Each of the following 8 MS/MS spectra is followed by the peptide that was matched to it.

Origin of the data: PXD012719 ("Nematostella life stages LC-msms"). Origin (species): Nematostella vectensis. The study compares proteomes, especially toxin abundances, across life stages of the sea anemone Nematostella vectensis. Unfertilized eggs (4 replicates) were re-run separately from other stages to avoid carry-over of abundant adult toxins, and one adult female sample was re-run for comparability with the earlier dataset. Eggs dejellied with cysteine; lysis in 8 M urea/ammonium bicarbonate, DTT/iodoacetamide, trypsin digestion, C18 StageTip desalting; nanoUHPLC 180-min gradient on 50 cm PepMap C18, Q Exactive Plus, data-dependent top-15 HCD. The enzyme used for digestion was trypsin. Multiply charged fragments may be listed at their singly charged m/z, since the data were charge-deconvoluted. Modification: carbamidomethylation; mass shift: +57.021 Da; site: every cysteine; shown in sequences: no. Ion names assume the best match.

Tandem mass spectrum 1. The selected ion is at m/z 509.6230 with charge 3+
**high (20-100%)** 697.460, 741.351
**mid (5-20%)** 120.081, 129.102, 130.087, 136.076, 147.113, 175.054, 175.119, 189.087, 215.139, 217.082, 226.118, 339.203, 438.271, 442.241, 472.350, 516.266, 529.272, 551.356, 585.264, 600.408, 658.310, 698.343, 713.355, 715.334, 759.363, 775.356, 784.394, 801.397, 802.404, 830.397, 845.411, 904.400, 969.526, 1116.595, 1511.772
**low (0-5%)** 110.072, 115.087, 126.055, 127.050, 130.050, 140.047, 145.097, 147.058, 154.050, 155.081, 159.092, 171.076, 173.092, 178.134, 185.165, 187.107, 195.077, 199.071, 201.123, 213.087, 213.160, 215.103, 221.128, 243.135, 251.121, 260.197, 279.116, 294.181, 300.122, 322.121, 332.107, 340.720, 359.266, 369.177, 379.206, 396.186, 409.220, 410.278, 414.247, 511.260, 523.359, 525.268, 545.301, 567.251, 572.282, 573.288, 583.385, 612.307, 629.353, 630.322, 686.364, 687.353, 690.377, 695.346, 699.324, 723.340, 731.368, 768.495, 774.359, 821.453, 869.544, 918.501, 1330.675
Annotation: 147.113 [y1 +K] | 260.197 [y2 +I] | 359.266 [y3 +V] | 472.350 [y4 +L] | 600.408 [y5 +Q] | 697.460 [y6 +P] | 768.495 [y7 +A] | 869.544 [y8 +T] | 442.241 [b4] | 529.272 [b5 +S] | 658.310 [b6 +E] | 759.363 [b7 +T] | 830.397 [b8 +A] | 129.102 [y1-H2O] | 130.087 [y1-NH3] | 583.385 [y5-NH3] | 340.720 [y6-NH3^2] | 511.260 [b5-H2O] | 741.351 [b7-H2O] | 414.247 [a4] | 630.322 [a6] | 731.368 [a7] | 802.404 [a8] | 339.203 [PQL internal] | 438.271 [PQLV internal] | 551.356 [PQLVI internal]
Match: DRGISETAPQLVIK - 0.99
Formula: C66H115N19O22; Calculated mass: 1525.8464 Da; Precursor mass error: +0.5 ppm

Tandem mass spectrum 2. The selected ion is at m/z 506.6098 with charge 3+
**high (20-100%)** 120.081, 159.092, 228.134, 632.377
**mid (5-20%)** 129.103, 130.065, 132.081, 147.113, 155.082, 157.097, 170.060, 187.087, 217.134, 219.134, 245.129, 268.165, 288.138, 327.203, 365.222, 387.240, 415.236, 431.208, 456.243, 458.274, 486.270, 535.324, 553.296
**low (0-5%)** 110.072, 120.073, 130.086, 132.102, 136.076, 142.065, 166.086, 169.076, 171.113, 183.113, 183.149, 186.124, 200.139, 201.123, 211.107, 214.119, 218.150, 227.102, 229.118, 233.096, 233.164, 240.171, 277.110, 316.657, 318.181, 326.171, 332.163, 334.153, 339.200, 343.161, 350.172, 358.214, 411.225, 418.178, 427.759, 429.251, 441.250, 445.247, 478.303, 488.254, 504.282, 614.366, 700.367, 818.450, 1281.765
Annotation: 147.113 [y1 +K] | 218.150 [y2 +A] | 365.222 [y3 +F] | 183.113 [y3^2] | 478.303 [y4 +L] | 535.324 [y5 +G] | 268.165 [y5^2] | 632.377 [y6 +P] | 818.450 [y7 +W] | 228.134 [b2 +IN] | 327.203 [b3 +V] | 456.243 [b4 +E] | 553.296 [b5 +P] | 700.367 [b6 +F] | 129.103 [y1-H2O] | 130.086 [y1-NH3] | 201.123 [y2-NH3] | 211.107 [b2-NH3] | 200.139 [a2] | 155.082 [PG internal] | 171.113 [GL internal] | 186.124 [NV-CO internal] | 214.119 [NV internal] | 217.134 [PF-CO internal] | 227.102 [EP internal] | 229.118 [VE internal] | 245.129 [PF internal] | 318.181 [GLF internal] | 326.171 [VEP internal] | 334.153 [FW internal] | 343.161 [NVE internal] | 415.236 [PGLF internal] | 431.208 [PFW internal] | 486.270 [PGLFA internal] | 120.081 [imm(F)] | 159.092 [imm(W)]
Match: INVEPFWPGLFAK - 0.99
Formula: C76H108N16O17; Calculated mass: 1516.8078 Da; Precursor mass error: -0.2 ppm

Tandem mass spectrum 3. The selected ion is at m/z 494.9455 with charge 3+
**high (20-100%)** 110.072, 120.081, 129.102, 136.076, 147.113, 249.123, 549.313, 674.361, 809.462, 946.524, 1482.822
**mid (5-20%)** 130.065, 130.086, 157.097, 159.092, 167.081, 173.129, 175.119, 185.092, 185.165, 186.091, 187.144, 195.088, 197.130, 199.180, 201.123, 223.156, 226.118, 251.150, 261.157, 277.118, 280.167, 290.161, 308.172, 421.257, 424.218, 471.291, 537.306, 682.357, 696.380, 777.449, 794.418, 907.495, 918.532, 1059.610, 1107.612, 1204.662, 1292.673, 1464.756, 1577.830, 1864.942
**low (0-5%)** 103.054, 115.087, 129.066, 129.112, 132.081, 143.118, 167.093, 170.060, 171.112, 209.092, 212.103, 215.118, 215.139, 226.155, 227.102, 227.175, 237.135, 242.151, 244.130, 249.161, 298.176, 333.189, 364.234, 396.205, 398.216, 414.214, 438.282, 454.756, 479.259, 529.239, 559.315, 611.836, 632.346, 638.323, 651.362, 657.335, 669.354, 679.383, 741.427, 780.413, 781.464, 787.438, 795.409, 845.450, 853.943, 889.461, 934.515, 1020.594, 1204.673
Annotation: 147.113 [y1 +K] | 261.157 [y2 +N] | 424.218 [y3 +Y] | 537.306 [y4 +I] | 674.361 [y5 +H] | 787.438 [y6 +L] | 934.515 [y7 +F] | 195.088 [b2 +HG] | 308.172 [b3 +I] | 421.257 [b4 +I] | 549.313 [b5 +Q] | 696.380 [b6 +F] | 809.462 [b7 +L] | 946.524 [b8 +H] | 1059.610 [b9 +I] | 611.836 [b10^2 +Y] | 129.102 [y1-H2O] | 130.086 [y1-NH3] | 244.130 [y2-NH3] | 657.335 [y5-NH3] | 290.161 [b3-H2O] | 1204.662 [b10-H2O] | 167.093 [a2] | 918.532 [a8] | 1482.822 [precursor] | 143.118 [GI-CO internal] | 171.112 [GI internal] | 199.180 [II-CO internal] | 223.156 [LH-CO internal] | 227.175 [II internal] | 242.151 [IQ internal] | 251.150 [LH internal] | 364.234 [LHI internal] | 398.216 [FLH internal] | 414.214 [HIY internal] | 110.072 [imm(H)] | 120.081 [imm(F)] | 136.076 [imm(Y)]
Match: HGIIQFLHIYNK - 0.99
Formula: C71H107N19O16; Calculated mass: 1481.8143 Da; Precursor mass error: +0.2 ppm

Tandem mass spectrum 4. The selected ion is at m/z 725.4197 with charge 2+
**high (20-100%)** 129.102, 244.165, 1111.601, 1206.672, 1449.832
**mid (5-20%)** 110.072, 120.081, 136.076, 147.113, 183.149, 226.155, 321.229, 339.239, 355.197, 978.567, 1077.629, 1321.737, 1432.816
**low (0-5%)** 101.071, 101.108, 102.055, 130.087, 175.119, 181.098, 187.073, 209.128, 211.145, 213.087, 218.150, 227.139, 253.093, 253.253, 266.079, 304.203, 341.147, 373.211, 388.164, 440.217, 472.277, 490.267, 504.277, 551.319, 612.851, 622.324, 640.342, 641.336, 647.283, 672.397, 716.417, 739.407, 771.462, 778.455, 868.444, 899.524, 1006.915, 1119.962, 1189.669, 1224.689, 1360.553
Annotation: 147.113 [y1 +K] | 244.165 [y2 +P] | 373.211 [y3 +E] | 472.277 [y4 +V] | 672.397 [y6 +SI] | 771.462 [y7 +V] | 899.524 [y8 +Q] | 1111.601 [y10 +PD] | 1224.689 [y11 +L] | 612.851 [y11^2] | 1321.737 [y12 +P] | 226.155 [b2 +KP] | 339.239 [b3 +L] | 551.319 [b5 +PD] | 778.455 [b7 +QV] | 978.567 [b9 +SI] | 1077.629 [b10 +V] | 1206.672 [b11 +E] | 129.102 [y1-H2O] | 130.087 [y1-NH3] | 227.139 [y2-NH3] | 355.197 [y3-H2O] | 209.128 [b2-NH3] | 321.229 [b3-H2O] | 101.108 [a1] | 716.417 [precursor-H2O^2] | 1449.832 [precursor] | 183.149 [PL-CO internal] | 211.145 [PL internal] | 213.087 [PD internal] | 341.147 [PDQ internal] | 440.217 [PDQV internal] | 101.071 [imm(Q)] | 102.055 [imm(E)]
Match: KPLPDQVSIVEPK - 0.99
Formula: C66H112N16O20; Calculated mass: 1448.8239 Da; Precursor mass error: +0.7 ppm

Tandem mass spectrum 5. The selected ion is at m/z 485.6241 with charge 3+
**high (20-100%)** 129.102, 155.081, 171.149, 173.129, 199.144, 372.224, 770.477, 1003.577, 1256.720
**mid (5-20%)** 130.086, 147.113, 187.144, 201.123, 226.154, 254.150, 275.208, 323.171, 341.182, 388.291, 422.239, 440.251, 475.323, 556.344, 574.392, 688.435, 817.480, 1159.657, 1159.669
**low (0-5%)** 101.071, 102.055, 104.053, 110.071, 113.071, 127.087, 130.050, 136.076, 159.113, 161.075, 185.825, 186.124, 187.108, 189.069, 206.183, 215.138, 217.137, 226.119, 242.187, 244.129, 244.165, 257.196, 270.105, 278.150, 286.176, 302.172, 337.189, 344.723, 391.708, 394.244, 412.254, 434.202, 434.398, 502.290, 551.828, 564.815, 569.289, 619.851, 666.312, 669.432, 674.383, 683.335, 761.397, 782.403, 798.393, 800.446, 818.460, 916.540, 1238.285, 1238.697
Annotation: 147.113 [y1 +K] | 275.208 [y2 +K] | 388.291 [y3 +L] | 475.323 [y4 +S] | 574.392 [y5 +V] | 688.435 [y6 +N] | 344.723 [y6^2] | 817.480 [y7 +E] | 916.540 [y8 +V] | 1003.577 [y9 +S] | 502.290 [y9^2] | 551.828 [y10^2 +V] | 1159.669 [y11 +G] | 1256.720 [y12 +P] | 199.144 [b2 +VV] | 129.102 [y1-H2O] | 130.086 [y1-NH3] | 257.196 [y2-H2O] | 800.446 [y7-NH3] | 171.149 [a2] | 127.087 [PG-CO internal] | 155.081 [PG internal] | 159.113 [VS-CO internal] | 173.129 [SL-CO internal] | 187.108 [VS internal] | 201.123 [SL internal] | 226.119 [GVS-H2O internal] | 242.187 [LK internal] | 244.129 [GVS internal] | 254.150 [VPG internal] | 286.176 [VSV internal] | 341.182 [PGVS internal] | 440.251 [PGVSV internal] | 569.289 [PGVSVE internal] | 102.055 [imm(E)]
Match: VVPGVSVENVSLKK - 0.99
Formula: C65H115N17O20; Calculated mass: 1453.8504 Da; Precursor mass error: +0.0 ppm

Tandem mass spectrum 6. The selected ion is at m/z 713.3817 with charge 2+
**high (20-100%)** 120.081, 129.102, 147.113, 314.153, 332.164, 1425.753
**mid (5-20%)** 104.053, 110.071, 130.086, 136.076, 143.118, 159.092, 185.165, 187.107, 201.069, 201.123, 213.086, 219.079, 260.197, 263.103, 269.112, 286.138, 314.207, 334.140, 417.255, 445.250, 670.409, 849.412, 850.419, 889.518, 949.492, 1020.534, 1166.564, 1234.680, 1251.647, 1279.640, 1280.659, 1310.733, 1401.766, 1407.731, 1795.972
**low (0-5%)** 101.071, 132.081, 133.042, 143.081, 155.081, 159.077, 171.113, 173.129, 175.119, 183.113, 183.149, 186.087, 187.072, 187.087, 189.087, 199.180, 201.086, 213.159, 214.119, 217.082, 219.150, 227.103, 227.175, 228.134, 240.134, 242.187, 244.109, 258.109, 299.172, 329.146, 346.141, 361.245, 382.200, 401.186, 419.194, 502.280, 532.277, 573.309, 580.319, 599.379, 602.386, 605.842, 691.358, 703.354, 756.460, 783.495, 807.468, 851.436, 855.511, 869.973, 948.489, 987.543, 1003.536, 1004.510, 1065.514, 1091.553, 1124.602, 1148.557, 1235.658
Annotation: 147.113 [y1 +K] | 260.197 [y2 +L] | 361.245 [y3 +T] | 1310.733 [y11] | 217.082 [b2 +DT] | 1065.514 [b9] | 1166.564 [b10 +T] | 1279.640 [b11 +L] | 129.102 [y1-H2O] | 130.086 [y1-NH3] | 242.187 [y2-H2O] | 346.141 [b3-H2O] | 1148.557 [b10-H2O] | 189.087 [a2] | 1251.647 [a11] | 1425.753 [precursor] | 104.053 [imm(M)] | 120.081 [imm(F)]
Match: DTFGIRPMFTLK - 0.90
Formula: C66H104N16O17S; Calculated mass: 1424.7486 Da; Precursor mass error: +0.2 ppm

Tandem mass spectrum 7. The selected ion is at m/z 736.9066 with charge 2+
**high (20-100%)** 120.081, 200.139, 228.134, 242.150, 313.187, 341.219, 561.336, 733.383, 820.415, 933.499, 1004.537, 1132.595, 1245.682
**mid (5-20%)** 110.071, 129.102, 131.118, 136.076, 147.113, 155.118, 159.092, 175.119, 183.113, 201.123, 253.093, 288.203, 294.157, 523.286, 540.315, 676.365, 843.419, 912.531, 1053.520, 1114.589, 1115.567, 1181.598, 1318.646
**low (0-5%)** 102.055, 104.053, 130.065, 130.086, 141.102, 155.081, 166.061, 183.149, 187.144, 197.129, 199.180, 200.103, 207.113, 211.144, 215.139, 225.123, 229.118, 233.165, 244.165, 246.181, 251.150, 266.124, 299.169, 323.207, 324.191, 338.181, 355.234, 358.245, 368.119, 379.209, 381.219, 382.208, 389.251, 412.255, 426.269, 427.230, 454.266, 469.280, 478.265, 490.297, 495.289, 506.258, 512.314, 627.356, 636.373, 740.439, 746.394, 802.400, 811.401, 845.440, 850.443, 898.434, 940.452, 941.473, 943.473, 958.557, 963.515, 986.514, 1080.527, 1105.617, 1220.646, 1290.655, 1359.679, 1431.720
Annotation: 175.119 [y1 +R] | 288.203 [y2 +L] | 389.251 [y3 +T] | 490.297 [y4 +T] | 561.336 [y5 +A] | 676.365 [y6 +D] | 733.383 [y7 +G] | 820.415 [y8 +S] | 933.499 [y9 +L] | 1004.537 [y10 +A] | 1132.595 [y11 +Q] | 1245.682 [y12 +L] | 228.134 [b2 +NI] | 341.219 [b3 +L] | 469.280 [b4 +Q] | 540.315 [b5 +A] | 802.400 [y8-H2O] | 1114.589 [y11-H2O] | 1115.567 [y11-NH3] | 323.207 [b3-H2O] | 324.191 [b3-NH3] | 523.286 [b5-NH3] | 636.373 [b6-NH3] | 200.139 [a2] | 183.113 [LS-H2O internal] | 187.144 [TL-CO internal] | 197.129 [TL-H2O internal] | 200.103 [QA internal] | 201.123 [LS internal] | 215.139 [TL internal] | 242.150 [LQ internal] | 313.187 [LQA internal] | 355.234 [ILQ internal] | 426.269 [ILQA internal]
Match: NILQALSGDATTLR - 0.99
Formula: C62H109N19O22; Calculated mass: 1471.7995 Da; Precursor mass error: -0.5 ppm

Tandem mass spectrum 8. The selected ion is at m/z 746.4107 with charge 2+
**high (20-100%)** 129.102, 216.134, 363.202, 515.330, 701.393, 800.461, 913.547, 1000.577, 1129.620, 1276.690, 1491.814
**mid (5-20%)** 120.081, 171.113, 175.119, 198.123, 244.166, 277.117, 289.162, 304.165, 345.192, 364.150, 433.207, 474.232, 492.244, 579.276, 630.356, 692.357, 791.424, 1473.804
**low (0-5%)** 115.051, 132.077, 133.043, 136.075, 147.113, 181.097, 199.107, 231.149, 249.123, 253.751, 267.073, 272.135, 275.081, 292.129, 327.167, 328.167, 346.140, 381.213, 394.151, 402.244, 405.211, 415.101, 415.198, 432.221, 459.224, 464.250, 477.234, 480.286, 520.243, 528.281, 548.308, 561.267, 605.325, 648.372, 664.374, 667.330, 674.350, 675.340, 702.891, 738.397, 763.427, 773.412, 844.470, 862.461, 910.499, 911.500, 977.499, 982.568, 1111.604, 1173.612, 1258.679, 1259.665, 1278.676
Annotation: 175.119 [y1 +R] | 289.162 [y2 +N] | 402.244 [y3 +I] | 515.330 [y4 +L] | 630.356 [y5 +D] | 701.393 [y6 +A] | 800.461 [y7 +V] | 913.547 [y8 +L] | 1000.577 [y9 +S] | 1129.620 [y10 +E] | 1276.690 [y11 +F] | 702.891 [y12^2 +K] | 216.134 [b2 +SK] | 363.202 [b3 +F] | 492.244 [b4 +E] | 579.276 [b5 +S] | 692.357 [b6 +L] | 791.424 [b7 +V] | 862.461 [b8 +A] | 977.499 [b9 +D] | 272.135 [y2-NH3] | 982.568 [y9-H2O] | 1111.604 [y10-H2O] | 1258.679 [y11-H2O] | 1259.665 [y11-NH3] | 198.123 [b2-H2O] | 199.107 [b2-NH3] | 345.192 [b3-H2O] | 474.232 [b4-H2O] | 561.267 [b5-H2O] | 674.350 [b6-H2O] | 675.340 [b6-NH3] | 773.412 [b7-H2O] | 464.250 [a4] | 1491.814 [precursor] | 171.113 [VA internal] | 249.123 [FE-CO internal] | 277.117 [FE internal] | 346.140 [FES-H2O internal] | 364.150 [FES internal] | 405.211 [KFE internal] | 477.234 [FESL internal] | 120.081 [imm(F)]
Match: SKFESLVADLINR - 0.99
Formula: C66H110N18O21; Calculated mass: 1490.8093 Da; Precursor mass error: -1.6 ppm